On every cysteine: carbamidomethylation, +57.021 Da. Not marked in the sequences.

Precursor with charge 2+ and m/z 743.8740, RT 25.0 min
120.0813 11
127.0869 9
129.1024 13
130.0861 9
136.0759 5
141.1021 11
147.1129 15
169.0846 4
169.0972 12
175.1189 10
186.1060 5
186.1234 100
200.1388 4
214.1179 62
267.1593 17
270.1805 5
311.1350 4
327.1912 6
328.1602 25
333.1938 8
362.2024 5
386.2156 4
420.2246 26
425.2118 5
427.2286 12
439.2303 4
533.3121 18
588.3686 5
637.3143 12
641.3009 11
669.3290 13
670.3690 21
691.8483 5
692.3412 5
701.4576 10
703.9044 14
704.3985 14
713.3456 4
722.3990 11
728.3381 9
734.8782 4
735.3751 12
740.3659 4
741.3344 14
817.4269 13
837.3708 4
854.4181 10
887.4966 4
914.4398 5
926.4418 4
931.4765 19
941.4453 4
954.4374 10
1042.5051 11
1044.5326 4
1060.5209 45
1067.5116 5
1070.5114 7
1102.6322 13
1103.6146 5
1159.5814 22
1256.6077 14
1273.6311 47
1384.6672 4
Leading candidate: NVNVQ[+0.9840]NFHISWK (prob. 99%)
PTMs: deamidation on Q5
Chemical formula: C68H99N19O19
Precursor mass error: -2.0 ppm
Intensity explained: 66%
Cleavages seen: 10 of 11
From protein: Alpha-actinin-4 (ACTN4, O43707)
Position in protein: 182-193
Protein's organism: Homo sapiens
Stretches of unproven order: N1-V2
Peak labels: 147.1129 -> y1 | 333.1938 -> y2 | 420.2246 -> y3 | 533.3121 -> y4 | 670.3690 -> y5 | 817.4269 -> y6 | 931.4765 -> y7 | 1060.5209 -> y8 | 1159.5814 -> y9 | 1273.6311 -> y10 | 637.3143 -> y10++ | 214.1179 -> b2 | 328.1602 -> b3 | 427.2286 -> b4 | 954.4374 -> b8 | 1067.5116 -> b9 | 129.1024 -> y1-H2O | 130.0861 -> y1-NH3 | 914.4398 -> y7-NH3 | 1042.5051 -> y8-H2O | 1256.6077 -> y10-NH3 | 311.1350 -> b3-NH3 | 186.1234 -> a2 | 926.4418 -> a8 | 734.8782 -> parent-H2O++ | 735.3751 -> parent-NH3++ | 120.0813 -> immonium F

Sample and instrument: In terms of species, the sample is from Homo sapiens. Recorded for this sample: run type: fraction series; strain: HEK293; material: cells; fraction: 18. enzyme=trypsin. Precursors were fragmented using HCD.